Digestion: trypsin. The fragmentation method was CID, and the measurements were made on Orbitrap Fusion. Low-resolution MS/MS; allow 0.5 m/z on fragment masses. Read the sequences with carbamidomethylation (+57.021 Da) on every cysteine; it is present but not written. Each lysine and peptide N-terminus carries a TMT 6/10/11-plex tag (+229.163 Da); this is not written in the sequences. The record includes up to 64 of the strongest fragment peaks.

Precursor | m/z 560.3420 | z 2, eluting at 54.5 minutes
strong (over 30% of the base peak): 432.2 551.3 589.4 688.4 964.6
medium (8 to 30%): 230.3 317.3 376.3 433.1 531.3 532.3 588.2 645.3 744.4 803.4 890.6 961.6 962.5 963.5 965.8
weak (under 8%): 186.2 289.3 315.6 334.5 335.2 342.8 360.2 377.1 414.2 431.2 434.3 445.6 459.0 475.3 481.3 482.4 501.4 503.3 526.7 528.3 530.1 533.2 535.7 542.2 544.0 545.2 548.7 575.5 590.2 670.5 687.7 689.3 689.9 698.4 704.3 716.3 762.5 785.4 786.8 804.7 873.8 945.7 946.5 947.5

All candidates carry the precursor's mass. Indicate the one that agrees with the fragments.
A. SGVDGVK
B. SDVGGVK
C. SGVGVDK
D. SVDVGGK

Selected: B, SDVGGVK. For the b and y ions, the match counts are 8 for A, 12 for B, 6 for C and 9 for D.

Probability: 0.99
Peak annotations: 289.3 = a(1); 317.3 = b(1); 376.3 = y(1); 377.1 = y(1) iso1; 414.2 = b(2)-H2O; 432.2 = b(2); 433.1 = b(2) iso1; 475.3 = y(2); 503.3 = a(3); 531.3 = b(3); 551.3 = precursor-H2O++; 588.2 = b(4); 589.4 = y(4); 590.2 = y(4) iso1; 645.3 = b(5); 688.4 = y(5); 689.3 = y(5) iso1; 716.3 = a(6); 744.4 = b(6); 803.4 = y(6)